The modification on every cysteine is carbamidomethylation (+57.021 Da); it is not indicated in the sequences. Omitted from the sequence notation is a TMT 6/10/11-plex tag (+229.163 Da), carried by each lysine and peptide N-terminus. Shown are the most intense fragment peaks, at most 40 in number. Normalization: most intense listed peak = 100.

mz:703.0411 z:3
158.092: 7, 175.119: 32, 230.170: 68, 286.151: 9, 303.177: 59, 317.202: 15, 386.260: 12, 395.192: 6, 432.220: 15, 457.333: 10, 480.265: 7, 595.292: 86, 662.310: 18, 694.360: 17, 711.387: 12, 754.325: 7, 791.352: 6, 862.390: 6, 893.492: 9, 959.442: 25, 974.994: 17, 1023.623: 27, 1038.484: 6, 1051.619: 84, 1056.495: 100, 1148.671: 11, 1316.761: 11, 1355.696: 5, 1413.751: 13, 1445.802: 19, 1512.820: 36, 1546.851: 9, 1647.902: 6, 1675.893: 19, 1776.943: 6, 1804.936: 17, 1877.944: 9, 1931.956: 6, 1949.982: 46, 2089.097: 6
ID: SYDVKPPAETEEQR
Probability correct: 99%
Runners-up: -
Formula: C86[13C]8H149N21[15N]2O31
Calculated mass: 2106.0999 Da
Precursor mass error: +0.7 ppm
From protein: 2,3-bisphosphoglycerate-dependent phosphoglycerate mutase (gpmA, P65708)
Protein's organism: Staphylococcus aureus
Precursor neutral mass: 2106.101 Da
Residues whose order the peaks leave open: none
Marked peaks:
ion	m/z
y1-NH3	158.092
y1	175.119
tag ion	230.170
y2-NH3	286.151
y2	303.177
b1	317.202
internal-PPAE	395.192
y3	432.220
internal-VK	457.333
b2	480.265
b3	595.292
y5	662.310
b4	694.360
y6	791.352
y7	862.390
y8	959.442
a5	1023.623
y9-H2O	1038.484
b5	1051.619
y9	1056.495
b6	1148.671
b8	1316.761
y10	1413.751
b9	1445.802
y11	1512.820
b10	1546.851
a11	1647.902
b11	1675.893
a12	1776.943
b12	1804.936

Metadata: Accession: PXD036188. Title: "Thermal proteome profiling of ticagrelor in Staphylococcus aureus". The material is from Staphylococcus aureus. The sample: tmt mix: ticagrelor doses and temperatures (2D thermal proteome profiling). Digestion was done with trypsin. The instrument used was Q Exactive.